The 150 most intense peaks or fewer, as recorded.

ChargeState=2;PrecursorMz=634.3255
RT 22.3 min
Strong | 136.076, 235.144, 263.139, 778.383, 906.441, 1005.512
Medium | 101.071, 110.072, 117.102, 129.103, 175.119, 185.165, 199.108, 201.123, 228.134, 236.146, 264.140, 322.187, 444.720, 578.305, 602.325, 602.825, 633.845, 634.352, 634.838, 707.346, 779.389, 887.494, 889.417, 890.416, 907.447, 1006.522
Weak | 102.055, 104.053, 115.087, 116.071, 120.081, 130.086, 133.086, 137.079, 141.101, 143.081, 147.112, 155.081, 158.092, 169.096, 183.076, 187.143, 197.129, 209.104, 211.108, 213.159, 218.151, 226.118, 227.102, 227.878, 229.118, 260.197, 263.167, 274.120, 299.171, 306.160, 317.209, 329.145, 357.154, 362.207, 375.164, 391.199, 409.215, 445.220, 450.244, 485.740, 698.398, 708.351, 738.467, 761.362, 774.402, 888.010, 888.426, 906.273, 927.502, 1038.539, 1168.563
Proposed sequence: VYVQAEQQFR, very strong, 99%
Monoisotopic mass: 1266.6357 Da
Precursor mass error: +0.6 ppm
Source protein: Efflux transporter, HAE1 family, inner membrane component (MXAN_5032, Q1D2D6)
Protein positions: 766-775
Neutral mass: 1266.636 Da
Interpreted peaks:
ion	m/z
imm. Q	101.071
imm. E	102.055
imm. F	120.081
imm. Y	136.076
imm. Y isotope	137.079
y1-NH3+	158.092
y1+	175.119
internal-VQ	228.134
a2+	235.144
a2+ isotope	236.146
b2+	263.139
b2+ isotope	264.140
internal-VQA	299.171
y2+	322.187
internal-QAE	329.145
b3+	362.207
internal-YVQ	391.199
y7-H2O++	444.720
y7-H2O++ isotope	445.220
y3+	450.244
y4+	578.305
y5+	707.346
y5+ isotope	708.351
y6-NH3+	761.362
y6+	778.383
y6+ isotope	779.389
y7-H2O+	888.426
y7-NH3+	889.417
y7-NH3+ isotope	890.416
y7+	906.441
y7+ isotope	907.447
y8+	1005.512
y8+ isotope	1006.522
y9+	1168.563

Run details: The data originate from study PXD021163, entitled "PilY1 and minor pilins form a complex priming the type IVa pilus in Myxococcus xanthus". Sample organism: Myxococcus xanthus DK 1622. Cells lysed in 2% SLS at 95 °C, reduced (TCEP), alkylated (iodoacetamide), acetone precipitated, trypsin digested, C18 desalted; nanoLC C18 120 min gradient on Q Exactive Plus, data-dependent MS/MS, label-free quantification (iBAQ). The sample: strain: DK1622 derivative. The peptides come from proteins digested with trypsin.